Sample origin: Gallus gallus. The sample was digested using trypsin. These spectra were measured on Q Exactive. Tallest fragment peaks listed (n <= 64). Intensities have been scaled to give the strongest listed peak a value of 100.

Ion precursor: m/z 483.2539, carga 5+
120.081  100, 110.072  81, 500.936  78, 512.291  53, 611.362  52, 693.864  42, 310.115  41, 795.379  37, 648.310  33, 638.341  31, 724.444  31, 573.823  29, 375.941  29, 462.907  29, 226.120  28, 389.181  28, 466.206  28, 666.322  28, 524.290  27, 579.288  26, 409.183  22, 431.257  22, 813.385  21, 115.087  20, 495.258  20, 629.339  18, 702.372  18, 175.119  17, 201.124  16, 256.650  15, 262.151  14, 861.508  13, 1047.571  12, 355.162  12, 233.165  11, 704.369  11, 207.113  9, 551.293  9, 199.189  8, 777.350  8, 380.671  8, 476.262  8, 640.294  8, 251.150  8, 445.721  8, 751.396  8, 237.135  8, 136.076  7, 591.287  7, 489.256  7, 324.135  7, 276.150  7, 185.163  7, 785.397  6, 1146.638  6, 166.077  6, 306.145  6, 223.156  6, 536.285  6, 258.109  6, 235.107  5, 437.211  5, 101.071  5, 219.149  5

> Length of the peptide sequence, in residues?
22 amino acid residues.

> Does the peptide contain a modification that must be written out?
No, none.

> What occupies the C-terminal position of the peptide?
R (arginine).

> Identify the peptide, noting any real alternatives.
DGHVGISFVPQEVGEHLVHISR (0.99)

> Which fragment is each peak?
m/z 101.071: immonium Q
m/z 110.072: immonium H
m/z 120.081: immonium F
m/z 175.119: y1
m/z 201.124: IS internal
m/z 207.113: SF-CO internal
m/z 223.156: HL-CO internal
m/z 226.120: PQ internal
m/z 235.107: SF internal
m/z 237.135: HV internal
m/z 251.150: HL internal
m/z 256.650: y4++
m/z 258.109: QE internal
m/z 262.151: y2
m/z 310.115: b3
m/z 355.162: PQE internal
m/z 409.183: b4
m/z 431.257: y7++
m/z 466.206: b5
m/z 500.936: y13+++
m/z 512.291: y4
m/z 524.290: y9++
m/z 551.293: a6
m/z 573.823: y10++
m/z 579.288: b6
m/z 611.362: y5
m/z 629.339: y11-H2O++
m/z 638.341: y11++
m/z 640.294: PQEVGE internal
m/z 648.310: b7-H2O
m/z 666.322: b7
m/z 693.864: y12-NH3++
m/z 702.372: y12++
m/z 724.444: y6
m/z 785.397: a8
m/z 795.379: b8-H2O
m/z 813.385: b8
m/z 861.508: y7
m/z 1047.571: y9
m/z 1146.638: y10

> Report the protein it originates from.
Filamin (Q90WF1), residues 1953 to 1974 (shared; other genes: 1).

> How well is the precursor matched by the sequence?
Theoretical m/z 483.2542; mass error -0.6 ppm.